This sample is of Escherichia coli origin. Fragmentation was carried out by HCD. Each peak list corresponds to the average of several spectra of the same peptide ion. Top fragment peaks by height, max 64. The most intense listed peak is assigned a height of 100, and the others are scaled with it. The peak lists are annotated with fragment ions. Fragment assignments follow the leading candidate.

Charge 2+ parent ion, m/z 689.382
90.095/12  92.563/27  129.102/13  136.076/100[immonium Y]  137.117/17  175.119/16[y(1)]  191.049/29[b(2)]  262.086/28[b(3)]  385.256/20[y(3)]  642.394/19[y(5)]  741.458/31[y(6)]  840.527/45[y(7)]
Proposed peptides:
#1 SCAYLVVKEPLR, probability 0.99
Monoisotopic mass: 1376.7486 Da
Bond coverage: 7 of 11
Stretches of unproven order: S1-C2, Y4-L5, K8-E9, P10-L11